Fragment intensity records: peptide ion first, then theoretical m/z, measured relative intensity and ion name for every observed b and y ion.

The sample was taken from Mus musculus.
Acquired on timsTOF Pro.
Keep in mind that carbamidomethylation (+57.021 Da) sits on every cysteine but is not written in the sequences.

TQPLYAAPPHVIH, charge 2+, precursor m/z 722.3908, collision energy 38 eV
327.166 21 b3
440.250 7 b4
505.288 19 y4
602.341 39 y5
603.314 16 b5
674.351 25 b6
699.394 100 y6
745.388 19 b7
770.431 25 y7
841.468 37 y8
842.441 9 b8
1004.531 22 y9
1076.552 15 b10

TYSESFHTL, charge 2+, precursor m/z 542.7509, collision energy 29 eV
352.150 41 b3
370.208 41 y3
481.193 49 b4
517.277 54 y4
568.225 25 b5
604.309 57 y5
733.352 13 y6
820.384 100 y7
983.447 44 y8

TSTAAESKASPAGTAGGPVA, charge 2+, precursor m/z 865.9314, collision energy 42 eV
343.198 64 y4
400.219 41 y5
432.209 50 b5
561.251 62 b6
572.304 11 y7
629.325 58 y8
648.284 52 b7
797.415 38 y10
847.416 57 b9
884.447 29 y11
934.448 100 b10
955.484 65 y12
1102.537 12 b12

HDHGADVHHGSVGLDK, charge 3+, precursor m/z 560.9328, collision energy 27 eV
390.152 38 b3
406.717 71 y8++
432.245 25 y4
435.186 73 b8++
475.246 68 y9++
503.716 13 b9++
524.780 100 y10++
531.314 27 y5
582.294 26 y11++
617.812 41 y12++
625.276 25 b12++
633.238 31 b6
646.323 33 y13++
653.787 25 b13++
675.367 77 y7
710.329 49 b14++
714.853 55 y14++
732.306 25 b7
767.843 82 b15++
772.366 46 y15++
812.426 50 y8
869.365 29 b8

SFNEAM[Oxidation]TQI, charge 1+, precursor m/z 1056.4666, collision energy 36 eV
361.208 55 y3
478.193 18 b4
508.244 85 y4
549.230 17 b5
579.281 49 y5
696.266 100 b6
708.323 46 y6
797.313 44 b7
822.366 61 y7
925.372 18 b8

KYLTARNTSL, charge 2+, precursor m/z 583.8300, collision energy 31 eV
320.182 34 y3
405.250 56 b3
506.297 74 b4
590.326 51 y5
661.363 59 y6
733.436 60 b6
762.410 72 y7
875.495 100 y8
948.526 28 b8
1035.558 34 b9
1038.558 73 y9